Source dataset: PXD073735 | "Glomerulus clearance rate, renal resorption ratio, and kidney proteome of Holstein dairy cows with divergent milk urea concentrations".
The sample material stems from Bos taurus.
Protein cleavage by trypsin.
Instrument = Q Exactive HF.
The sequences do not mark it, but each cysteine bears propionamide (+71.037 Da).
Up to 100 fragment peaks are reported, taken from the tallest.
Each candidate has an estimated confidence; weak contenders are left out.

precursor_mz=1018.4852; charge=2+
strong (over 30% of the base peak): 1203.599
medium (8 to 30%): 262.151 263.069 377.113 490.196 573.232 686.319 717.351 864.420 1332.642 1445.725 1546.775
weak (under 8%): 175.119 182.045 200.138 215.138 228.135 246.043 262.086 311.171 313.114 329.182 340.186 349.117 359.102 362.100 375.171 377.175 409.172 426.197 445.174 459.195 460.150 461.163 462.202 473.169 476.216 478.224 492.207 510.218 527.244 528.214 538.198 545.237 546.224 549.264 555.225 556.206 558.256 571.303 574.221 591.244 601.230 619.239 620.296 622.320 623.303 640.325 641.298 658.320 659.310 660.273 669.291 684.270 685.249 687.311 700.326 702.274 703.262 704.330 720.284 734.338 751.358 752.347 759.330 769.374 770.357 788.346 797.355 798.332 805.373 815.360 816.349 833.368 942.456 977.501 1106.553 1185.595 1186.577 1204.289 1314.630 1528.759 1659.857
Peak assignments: 175.119: y1+ | 200.138: internal NL-CO | 215.138: internal LT | 228.135: internal NL | 262.086: internal M(ox)N | 262.151: y2+ | 263.069: b2+ | 311.171: internal NLT-H2O | 313.114: b3-CH4SO+ | 329.182: internal NLT | 340.186: internal LEP | 349.117: a3+ | 359.102: b3-H2O+ | 375.171: internal M(ox)NL | 377.113: b3+ | 377.175: y3+ | 426.197: b4-CH4SO+ | 462.202: a4+ | 473.169: b4-NH3+ | 476.216: internal M(ox)NLT | 478.224: y4+ | 490.196: b4+ | 527.244: b5-CH4SO+ | 549.264: y5+ | 573.232: b5-H2O+ | 574.221: b5-NH3+ | 591.244: b5+ | 620.296: y6+ | 686.319: b6-H2O+ | 700.326: y7-NH3+ | 704.330: b6+ | 717.351: y7+ | 769.374: b7-CH4SO+ | 805.373: a7+ | 815.360: b7-H2O+ | 816.349: b7-NH3+ | 833.368: b7+ | 864.420: y8+ | 977.501: y9+ | 1106.553: y10+ | 1185.595: y11-H2O+ | 1186.577: y11-NH3+ | 1203.599: y11+ | 1314.630: y12-H2O+ | 1332.642: y12+ | 1445.725: y13+ | 1528.759: y14-H2O+ | 1546.775: y14+ | 1659.857: y15+
Match: DM(ox)NLTLEPEIFPAATDSR
Est. probability: 99%
Other candidates: -
PTMs: oxidation on M2
Calculated mass: 2034.9568 Da
Precursor error: -0.5 ppm
Intensity explained: 84%
Bonds covered: 16 of 17
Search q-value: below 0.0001
Taxon: Bos taurus
Measured neutral mass: 2034.956 Da
Residues whose order the peaks leave open: D1-M2